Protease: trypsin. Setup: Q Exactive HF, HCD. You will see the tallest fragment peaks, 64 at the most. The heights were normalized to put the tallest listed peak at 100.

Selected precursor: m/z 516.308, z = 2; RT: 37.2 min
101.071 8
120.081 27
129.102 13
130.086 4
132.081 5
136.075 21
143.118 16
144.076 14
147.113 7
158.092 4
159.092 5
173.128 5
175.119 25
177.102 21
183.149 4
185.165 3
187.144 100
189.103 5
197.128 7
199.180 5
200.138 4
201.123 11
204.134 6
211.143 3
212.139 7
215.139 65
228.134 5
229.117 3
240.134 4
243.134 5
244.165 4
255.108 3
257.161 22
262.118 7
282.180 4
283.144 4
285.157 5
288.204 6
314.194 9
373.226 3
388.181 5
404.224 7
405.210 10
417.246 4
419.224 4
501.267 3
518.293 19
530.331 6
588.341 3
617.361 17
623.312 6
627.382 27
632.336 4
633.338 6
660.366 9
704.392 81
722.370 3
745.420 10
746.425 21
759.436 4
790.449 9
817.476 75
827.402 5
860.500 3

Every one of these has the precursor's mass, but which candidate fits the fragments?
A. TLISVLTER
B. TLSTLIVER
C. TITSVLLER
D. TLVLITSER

Answer: A, TLISVLTER.

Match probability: 0.99
Explained peaks: 187.144 a2, 704.392 y6, 817.476 y7, 215.139 b2, 175.119 y1, 518.293 y4, 617.361 y5, 201.123 int IS, 405.210 y3, 197.128 b2-H2O, 388.181 y3-NH3, 173.128 int IS-CO, 158.092 y1-NH3, 501.267 y4-NH3